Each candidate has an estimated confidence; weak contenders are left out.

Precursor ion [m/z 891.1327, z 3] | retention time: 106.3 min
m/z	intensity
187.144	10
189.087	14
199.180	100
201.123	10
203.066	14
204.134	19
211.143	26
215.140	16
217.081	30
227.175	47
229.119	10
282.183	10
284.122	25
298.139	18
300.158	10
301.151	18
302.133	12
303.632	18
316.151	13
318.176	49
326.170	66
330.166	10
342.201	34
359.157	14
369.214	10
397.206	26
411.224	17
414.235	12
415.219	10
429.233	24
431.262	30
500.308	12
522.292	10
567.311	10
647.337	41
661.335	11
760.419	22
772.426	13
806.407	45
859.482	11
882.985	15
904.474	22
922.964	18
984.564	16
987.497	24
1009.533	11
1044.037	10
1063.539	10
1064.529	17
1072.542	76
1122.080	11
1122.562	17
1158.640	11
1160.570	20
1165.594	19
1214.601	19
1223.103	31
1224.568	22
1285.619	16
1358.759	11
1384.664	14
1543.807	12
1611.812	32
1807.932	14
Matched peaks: 204.134: y2, 318.176: y3, 431.262: y4, 647.337: y6, 760.419: y7, 859.482: y8, 772.426: y13++, 922.964: y16++, 987.497: y17++, 1044.037: y18++, 1072.542: y19++, 1122.080: y20++, 1165.594: y21++, 1223.103: y22++, 227.175: b2, 342.201: b3, 429.233: b4, 301.151: y3-NH3, 414.235: y4-NH3, 1063.539: y19-H2O++, 1214.601: y22-NH3++, 411.224: b4-H2O, 567.311: b6-H2O, 199.180: a2, 189.087: int. SE-CO, 201.123: int. IS, 203.066: int. DS, 217.081: int. SE, 229.119: int. LD, 284.122: int. DSV-H2O, 298.139: int. LDS-H2O, 302.133: int. DSV, 316.151: int. LDS, 330.166: int. ISE, 359.157: int. DSVG, 415.219: int. LDSV
Putative peptide: ILDSVGIEADDDRLNK(cm)VISELNGK (0.70); alternatively something unlisted (0.30)

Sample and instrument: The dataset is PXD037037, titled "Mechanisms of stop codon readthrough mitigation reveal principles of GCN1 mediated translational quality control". Organisms in this study: Caenorhabditis elegans and Homo sapiens. The proteins underwent trypsin digestion. Fragmentation was carried out by HCD, with Q Exactive HF as the instrument.